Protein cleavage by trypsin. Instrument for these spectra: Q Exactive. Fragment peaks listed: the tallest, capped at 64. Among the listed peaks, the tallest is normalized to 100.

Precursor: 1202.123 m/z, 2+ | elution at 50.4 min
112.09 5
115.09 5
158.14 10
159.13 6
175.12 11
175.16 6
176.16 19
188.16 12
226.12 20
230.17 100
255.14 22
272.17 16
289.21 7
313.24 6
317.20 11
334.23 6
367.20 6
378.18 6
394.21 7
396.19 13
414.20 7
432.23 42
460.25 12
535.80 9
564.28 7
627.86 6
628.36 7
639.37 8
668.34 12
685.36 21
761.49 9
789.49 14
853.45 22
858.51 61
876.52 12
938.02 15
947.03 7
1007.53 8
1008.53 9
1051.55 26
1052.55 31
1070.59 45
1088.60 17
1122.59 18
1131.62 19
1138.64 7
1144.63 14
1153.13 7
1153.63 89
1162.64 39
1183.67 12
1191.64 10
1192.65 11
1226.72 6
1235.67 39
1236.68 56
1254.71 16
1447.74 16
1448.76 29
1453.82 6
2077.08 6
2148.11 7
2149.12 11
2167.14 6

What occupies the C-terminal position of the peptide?
That is arginine (R).

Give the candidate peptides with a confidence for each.
[TMT6plex]-SDK[TMT6plex]S[Phospho]PDLAPTPAPQSTPR
Probability correct: 99%
Competing matches: none close

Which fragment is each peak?
mz,ion
175.12,y1
272.17,y2
460.25,y4
685.36,y6
853.45,y8
1051.55,y10
1122.59,y11
1235.67,y12
1447.74,y14
317.20,b1
432.23,b2
789.49,b3
255.14,y2-17
668.34,y6-17
858.51,b4-98
1070.59,b6-98
1183.67,b7-98
1254.71,b8-98
289.21,a1
761.49,a3
1153.13,parent-98^2+
367.20,APTP internal
394.21,PAPQ internal
414.20,PQST internal
112.09,Imm-R-17
230.17,intact tag
1052.55,y10 M+1
1236.68,y12 M+1

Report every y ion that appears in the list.
y1, y2, y4, y6, y8, y10, y11, y12 and y14.

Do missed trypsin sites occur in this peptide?
1, C-terminal to K3.

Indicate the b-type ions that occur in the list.
b1, b2 and b3.